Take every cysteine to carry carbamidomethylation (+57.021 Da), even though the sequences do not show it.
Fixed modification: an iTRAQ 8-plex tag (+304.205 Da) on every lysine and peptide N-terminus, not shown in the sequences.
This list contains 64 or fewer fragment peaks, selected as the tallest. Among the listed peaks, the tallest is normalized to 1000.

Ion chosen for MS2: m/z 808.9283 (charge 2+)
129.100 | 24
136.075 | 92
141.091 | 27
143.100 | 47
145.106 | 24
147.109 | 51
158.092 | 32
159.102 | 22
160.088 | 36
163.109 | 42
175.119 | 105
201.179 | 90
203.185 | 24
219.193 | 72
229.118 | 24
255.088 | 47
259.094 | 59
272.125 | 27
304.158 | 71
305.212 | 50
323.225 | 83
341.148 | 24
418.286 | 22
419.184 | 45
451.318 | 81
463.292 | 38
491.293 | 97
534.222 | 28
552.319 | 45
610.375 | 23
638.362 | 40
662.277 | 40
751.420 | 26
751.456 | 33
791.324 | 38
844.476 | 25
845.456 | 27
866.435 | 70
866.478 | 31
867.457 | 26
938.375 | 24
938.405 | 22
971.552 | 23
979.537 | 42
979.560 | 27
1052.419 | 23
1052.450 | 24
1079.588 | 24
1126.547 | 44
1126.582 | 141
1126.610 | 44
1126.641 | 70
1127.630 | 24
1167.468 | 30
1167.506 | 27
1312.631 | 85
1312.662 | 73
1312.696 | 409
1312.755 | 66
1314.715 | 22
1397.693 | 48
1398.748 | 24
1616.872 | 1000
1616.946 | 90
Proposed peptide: WFLGQETYLR, 99%
PTMs: only the fixed ones | Calculated mass: 1615.8665 Da | Precursor neutral mass: 1615.842 Da | Order not shown by the fragments: G4-E6, T7-L9
Peak identities: p+ (1616.872), y9+ (1126.582), y1+ (175.119), b1+ (491.293), imm Y (136.075), b8-NH3+ (1312.662), y7+ (866.435), whole tag (305.212), y4+ (552.319), y8+ (979.537), b2+ (638.362), a1+ (463.292), b3+ (751.456), y1-NH3+ (158.092), a2+ (610.375)

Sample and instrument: Taxon: Arachis hypogaea. Recorded for this sample: run type: fraction series; material: shell; extract: high-pH reversed-phase peptide fraction; itraq channels: mixed treatment conditions. The proteins were cleaved with trypsin. Acquired on TripleTOF 5600.